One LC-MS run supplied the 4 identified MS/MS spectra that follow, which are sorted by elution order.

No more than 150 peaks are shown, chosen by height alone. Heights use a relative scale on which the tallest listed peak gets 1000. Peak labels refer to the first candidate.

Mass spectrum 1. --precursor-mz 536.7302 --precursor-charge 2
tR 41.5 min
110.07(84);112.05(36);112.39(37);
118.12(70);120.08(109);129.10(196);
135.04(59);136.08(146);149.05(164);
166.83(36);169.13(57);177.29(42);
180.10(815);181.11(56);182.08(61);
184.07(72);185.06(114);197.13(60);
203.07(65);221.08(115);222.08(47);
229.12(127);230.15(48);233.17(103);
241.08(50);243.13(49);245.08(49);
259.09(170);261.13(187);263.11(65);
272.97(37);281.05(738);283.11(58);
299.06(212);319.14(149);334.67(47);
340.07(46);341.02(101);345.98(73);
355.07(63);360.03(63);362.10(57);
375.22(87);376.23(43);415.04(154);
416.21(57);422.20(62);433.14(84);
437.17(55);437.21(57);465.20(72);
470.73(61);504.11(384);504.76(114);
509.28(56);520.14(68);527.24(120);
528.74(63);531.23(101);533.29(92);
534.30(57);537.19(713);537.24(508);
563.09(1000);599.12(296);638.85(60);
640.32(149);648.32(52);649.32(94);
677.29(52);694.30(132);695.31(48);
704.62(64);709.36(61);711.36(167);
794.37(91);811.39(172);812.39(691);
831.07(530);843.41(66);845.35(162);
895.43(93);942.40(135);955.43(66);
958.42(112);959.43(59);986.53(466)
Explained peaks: 182.08 is y1, 319.14 is y2, 527.24 is y4, 640.32 is y5, 711.36 is y6, 362.10 is b3, 433.14 is b4, 203.07 is a2, 110.07 is Imm-H, 136.08 is Imm-Y
Top hit: DDMAIAHHY
Probability: 90%
Modified residues: none | Bond coverage: 5 of 8 | Neutral mass: 1071.446 Da

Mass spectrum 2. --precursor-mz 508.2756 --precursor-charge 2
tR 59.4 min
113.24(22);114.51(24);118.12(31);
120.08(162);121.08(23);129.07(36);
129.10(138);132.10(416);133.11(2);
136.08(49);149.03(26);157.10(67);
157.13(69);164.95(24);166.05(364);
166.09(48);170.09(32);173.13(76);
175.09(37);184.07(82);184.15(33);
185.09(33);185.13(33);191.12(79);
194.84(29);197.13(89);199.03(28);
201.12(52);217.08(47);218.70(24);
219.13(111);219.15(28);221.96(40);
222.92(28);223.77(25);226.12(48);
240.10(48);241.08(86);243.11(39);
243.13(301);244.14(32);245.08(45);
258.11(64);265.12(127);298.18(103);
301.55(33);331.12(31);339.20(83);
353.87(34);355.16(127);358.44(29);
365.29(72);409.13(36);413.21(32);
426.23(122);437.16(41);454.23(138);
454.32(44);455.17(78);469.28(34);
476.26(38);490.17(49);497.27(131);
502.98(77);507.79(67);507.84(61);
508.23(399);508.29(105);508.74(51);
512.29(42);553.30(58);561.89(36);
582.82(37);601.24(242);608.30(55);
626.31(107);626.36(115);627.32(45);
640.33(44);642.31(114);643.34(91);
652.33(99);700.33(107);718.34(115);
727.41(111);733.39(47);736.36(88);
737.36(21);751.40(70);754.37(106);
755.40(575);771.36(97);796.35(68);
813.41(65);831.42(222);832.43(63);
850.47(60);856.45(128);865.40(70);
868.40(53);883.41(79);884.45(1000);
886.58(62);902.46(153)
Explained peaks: 132.10 is y1, 718.34 is y6, 831.42 is y7, 902.46 is y8, 185.13 is b2, 454.32 is b4, 626.36 is b6, 755.40 is b7, 884.45 is b8, 243.13 is y2-H2O, 700.33 is y6-H2O, 813.41 is y7-H2O, 219.15 is b4-NH3^2, 157.13 is a2, 727.41 is a7, 856.45 is a8, 133.11 is y1+i, 244.14 is y2-H2O+i
Top hit: LAIRGDEEL
Probability: 99%
Modified residues: none | Bond coverage: 7 of 8 | Neutral mass: 1014.537 Da
Probable second peptide in the scan: SPIQAEQEL (2+, m/z 507.76): 185.09 is b2, 298.18 is b3, 426.23 is b4, 497.27 is b5, 626.31 is b6, 754.37 is b7, 883.41 is b8

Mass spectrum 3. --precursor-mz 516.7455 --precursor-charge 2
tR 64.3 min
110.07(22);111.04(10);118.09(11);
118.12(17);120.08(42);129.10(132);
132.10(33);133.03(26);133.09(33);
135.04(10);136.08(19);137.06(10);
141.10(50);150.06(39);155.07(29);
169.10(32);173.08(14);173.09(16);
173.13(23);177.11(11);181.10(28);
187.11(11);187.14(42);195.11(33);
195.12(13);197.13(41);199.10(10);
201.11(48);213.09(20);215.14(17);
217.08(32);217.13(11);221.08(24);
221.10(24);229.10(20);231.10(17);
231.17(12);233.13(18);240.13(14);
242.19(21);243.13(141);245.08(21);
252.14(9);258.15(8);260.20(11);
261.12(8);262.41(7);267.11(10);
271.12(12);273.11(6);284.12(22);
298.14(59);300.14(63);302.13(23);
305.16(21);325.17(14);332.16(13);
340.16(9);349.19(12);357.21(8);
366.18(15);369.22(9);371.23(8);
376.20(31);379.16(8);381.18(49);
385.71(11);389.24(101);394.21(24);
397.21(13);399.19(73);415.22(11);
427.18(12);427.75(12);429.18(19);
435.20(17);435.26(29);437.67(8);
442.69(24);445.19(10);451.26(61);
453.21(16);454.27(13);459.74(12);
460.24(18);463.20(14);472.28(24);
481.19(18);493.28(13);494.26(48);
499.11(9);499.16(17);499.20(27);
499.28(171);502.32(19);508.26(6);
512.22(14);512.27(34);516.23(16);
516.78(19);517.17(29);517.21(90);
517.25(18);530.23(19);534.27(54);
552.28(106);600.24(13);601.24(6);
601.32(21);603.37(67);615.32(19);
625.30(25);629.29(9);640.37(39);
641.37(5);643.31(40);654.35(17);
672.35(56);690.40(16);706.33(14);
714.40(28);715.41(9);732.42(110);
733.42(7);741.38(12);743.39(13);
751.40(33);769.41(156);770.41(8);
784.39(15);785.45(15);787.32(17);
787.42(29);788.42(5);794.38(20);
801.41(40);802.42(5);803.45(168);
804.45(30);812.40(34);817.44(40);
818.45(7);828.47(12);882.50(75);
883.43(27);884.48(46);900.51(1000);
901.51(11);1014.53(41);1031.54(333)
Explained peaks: 150.06 is y1, 221.10 is y2, 267.11 is b2, 366.18 is b3, 453.21 is b4, 552.28 is b5, 325.17 is b6^2, 812.40 is b7, 883.43 is b8, 435.20 is b4-H2O, 534.27 is b5-H2O, 794.38 is b7-H2O, 110.07 is Imm-H, 136.08 is Imm-Y
Top hit: HEVSVPYAM
Probability: 90%
Modified residues: none | Bond coverage: 7 of 8 | Neutral mass: 1031.476 Da
Probable second peptide in the scan: MPAETIKEL (2+, m/z 516.28): 132.10 is y1, 229.10 is b2, 300.14 is b3, 389.24 is y3, 429.18 is b4, 502.32 is y4, 530.23 is b5, 603.37 is y5, 643.31 is b6, 732.42 is y6, 803.45 is y7, 900.51 is y8

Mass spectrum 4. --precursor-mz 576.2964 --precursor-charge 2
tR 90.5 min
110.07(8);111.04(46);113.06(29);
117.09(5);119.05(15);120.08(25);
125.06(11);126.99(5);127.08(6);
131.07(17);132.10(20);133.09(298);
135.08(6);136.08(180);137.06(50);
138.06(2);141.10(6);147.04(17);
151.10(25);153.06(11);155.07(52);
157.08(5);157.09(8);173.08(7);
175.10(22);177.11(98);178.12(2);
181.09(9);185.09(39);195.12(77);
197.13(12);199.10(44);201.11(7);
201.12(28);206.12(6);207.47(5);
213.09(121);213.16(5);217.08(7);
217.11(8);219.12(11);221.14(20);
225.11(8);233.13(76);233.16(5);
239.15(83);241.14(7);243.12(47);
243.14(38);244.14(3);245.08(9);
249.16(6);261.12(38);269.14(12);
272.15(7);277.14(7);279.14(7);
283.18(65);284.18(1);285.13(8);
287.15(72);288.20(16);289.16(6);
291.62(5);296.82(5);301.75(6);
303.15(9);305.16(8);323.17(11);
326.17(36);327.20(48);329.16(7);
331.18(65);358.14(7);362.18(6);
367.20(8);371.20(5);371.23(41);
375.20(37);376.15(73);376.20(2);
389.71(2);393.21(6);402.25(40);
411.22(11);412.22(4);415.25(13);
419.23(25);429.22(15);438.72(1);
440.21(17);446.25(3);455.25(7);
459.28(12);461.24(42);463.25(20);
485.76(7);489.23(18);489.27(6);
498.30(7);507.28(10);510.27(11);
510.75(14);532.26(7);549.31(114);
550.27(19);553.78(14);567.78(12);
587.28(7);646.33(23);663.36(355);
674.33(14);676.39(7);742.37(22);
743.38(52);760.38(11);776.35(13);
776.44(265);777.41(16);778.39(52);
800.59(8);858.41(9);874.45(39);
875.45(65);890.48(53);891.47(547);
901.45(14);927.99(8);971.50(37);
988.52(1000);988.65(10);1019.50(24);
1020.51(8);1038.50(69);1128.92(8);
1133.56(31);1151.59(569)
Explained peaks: 132.10 is y1, 288.20 is y2, 402.25 is y3, 549.31 is y4, 663.36 is y5, 776.44 is y6, 891.47 is y7, 988.52 is y8, 261.12 is b2, 376.15 is b3, 489.23 is b4, 510.75 is b8^2, 646.33 is y5-NH3, 874.45 is y7-NH3, 971.50 is y8-NH3, 485.76 is y8-H2O^2, 358.14 is b3-H2O, 233.13 is a2, 461.24 is a4, 567.78 is precursor-NH3^2, 1151.59 is precursor, 185.09 is PD-CO internal, 213.09 is PD internal, 326.17 is PDI internal, 375.20 is INF internal, 440.21 is PDIN internal, 532.26 is NFNR internal, 587.28 is PDINF internal, 120.08 is Imm-F, 136.08 is Imm-Y, 376.20 is INF internal+i
Top hit: YPDINFNRL
Probability: 99%
Modified residues: none | Bond coverage: 8 of 8 | Neutral mass: 1150.578 Da

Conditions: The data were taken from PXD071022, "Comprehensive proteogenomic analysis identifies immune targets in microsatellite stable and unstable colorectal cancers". Species sampled: Homo sapiens. Sample conditions: material: primary tumor tissue (rectum); clinical group: rectum adenocarcinoma; extract: HLA class I peptides (W6/32 immunoprecipitation). Protease digestion: not performed. Analysis was carried out on Orbitrap Ascend.